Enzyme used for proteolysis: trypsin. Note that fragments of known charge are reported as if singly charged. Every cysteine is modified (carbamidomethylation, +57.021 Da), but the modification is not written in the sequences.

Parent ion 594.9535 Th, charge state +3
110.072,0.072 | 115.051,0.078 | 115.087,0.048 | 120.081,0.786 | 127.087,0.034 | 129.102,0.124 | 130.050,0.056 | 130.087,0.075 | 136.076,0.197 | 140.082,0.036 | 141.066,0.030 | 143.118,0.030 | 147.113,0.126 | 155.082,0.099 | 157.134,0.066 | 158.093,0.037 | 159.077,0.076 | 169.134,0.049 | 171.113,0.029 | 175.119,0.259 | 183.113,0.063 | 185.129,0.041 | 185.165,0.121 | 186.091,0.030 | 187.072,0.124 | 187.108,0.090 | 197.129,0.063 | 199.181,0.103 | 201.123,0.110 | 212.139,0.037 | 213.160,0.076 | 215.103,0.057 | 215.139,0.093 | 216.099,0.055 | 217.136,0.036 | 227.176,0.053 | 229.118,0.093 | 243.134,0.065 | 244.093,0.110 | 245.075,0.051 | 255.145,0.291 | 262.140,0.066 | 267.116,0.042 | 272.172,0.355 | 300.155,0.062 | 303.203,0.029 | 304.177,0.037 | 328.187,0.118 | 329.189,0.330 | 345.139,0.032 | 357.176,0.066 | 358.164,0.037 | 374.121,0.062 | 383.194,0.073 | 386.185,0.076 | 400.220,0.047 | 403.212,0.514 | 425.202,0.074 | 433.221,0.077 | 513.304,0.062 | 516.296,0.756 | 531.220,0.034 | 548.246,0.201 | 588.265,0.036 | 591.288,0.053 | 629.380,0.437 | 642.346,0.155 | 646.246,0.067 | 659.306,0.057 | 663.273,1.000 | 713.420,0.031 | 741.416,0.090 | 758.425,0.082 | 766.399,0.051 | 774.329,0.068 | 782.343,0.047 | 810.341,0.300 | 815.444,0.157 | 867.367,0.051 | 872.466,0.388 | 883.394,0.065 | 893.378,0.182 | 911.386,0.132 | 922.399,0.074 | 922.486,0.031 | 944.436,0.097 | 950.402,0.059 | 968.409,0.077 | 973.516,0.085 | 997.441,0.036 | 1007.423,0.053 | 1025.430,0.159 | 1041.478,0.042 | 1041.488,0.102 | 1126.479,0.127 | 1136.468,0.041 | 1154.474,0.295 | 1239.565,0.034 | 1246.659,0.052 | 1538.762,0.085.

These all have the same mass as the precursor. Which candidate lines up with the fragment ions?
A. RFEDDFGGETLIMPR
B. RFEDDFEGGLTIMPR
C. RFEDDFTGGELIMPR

C

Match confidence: very high
Fragment annotation:
  115.05 int(GG)
  120.08 immonium F
  141.07 int(TG-H2O)
  158.09 y1-NH3+
  159.08 int(TG)
  175.12 y1+
  187.07 int(GE)
  199.18 int(LI-CO)
  215.14 int(EL-CO)
  216.10 int(TGG)
  227.18 int(LI)
  243.13 int(EL)
  244.09 int(GGE)
  245.08 int(ED)
  255.15 y2-NH3+
  272.17 y2+
  300.16 int(GEL)
  304.18 b2+
  345.14 int(TGGE)
  357.18 int(GGEL)
  386.19 y3-NH3+
  403.21 y3+
  433.22 b3+
  516.30 y4+
  531.22 b4-NH3+
  548.25 b4+
  629.38 y5+
  646.25 b5-NH3+
  663.27 b5+
  758.43 y6+
  782.34 a6+
  810.34 b6+
  815.44 y7+
  872.47 y8+
  883.39 a7+
  893.38 b7-H2O+
  911.39 b7+
  950.40 b8-H2O+
  968.41 b8+
  973.52 y9+
  997.44 a9+
  1007.42 b9-H2O+
  1025.43 b9+
  1126.48 a10+
  1136.47 b10-H2O+
  1154.47 b10+